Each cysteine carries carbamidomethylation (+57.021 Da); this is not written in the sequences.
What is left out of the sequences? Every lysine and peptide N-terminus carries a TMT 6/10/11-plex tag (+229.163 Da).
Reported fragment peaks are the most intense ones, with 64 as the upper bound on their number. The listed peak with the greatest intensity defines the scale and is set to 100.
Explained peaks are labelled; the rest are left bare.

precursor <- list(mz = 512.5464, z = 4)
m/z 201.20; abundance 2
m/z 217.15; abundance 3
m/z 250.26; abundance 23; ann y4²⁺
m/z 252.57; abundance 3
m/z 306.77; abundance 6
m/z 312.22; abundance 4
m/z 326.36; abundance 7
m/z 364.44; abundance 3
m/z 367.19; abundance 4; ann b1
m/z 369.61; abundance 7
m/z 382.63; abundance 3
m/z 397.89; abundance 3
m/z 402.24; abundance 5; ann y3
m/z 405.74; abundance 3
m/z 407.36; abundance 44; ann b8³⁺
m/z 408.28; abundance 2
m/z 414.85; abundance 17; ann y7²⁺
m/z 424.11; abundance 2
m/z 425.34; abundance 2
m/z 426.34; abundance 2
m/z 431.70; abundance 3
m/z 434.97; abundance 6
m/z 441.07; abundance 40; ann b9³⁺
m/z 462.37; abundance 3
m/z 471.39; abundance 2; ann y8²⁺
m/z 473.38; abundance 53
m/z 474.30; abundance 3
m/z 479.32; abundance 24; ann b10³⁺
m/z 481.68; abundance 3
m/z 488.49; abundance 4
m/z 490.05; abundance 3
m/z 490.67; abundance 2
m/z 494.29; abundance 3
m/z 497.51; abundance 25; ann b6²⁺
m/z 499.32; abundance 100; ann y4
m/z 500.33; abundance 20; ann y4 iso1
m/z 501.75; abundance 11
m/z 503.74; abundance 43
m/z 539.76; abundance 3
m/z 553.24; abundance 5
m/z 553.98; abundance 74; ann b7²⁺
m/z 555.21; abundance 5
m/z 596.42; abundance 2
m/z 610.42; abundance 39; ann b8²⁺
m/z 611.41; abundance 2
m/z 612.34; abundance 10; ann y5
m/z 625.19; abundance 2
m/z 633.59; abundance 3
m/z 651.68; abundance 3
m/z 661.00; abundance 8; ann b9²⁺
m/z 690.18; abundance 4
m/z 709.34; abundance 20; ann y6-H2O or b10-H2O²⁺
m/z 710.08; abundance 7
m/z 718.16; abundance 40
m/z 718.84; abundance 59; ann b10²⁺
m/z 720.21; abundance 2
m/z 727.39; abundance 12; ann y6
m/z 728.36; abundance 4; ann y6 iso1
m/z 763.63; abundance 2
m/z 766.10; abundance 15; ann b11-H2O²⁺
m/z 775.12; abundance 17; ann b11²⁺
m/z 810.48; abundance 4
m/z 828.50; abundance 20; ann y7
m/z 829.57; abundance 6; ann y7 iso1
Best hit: HHFLTQLLTDLPNLR [confident]
Mods: only the fixed ones
Chemical formula: C91[13C]4H152N25[15N]O24
Calculated mass: 2046.1577 Da
Bond coverage: 8 of 14
Residues whose order the peaks leave open: H2-Q6, N13-R15

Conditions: Source species: Paratrimastix pyriformis. The sample: material: cells; tmt channels: differential centrifugation subcellular fractions (LOPIT). Protease for the digest: trypsin. The peptide ions were fragmented by CID; the mass spectrometer was Orbitrap Fusion. Fragment masses are of low resolution, good to about 0.5 m/z.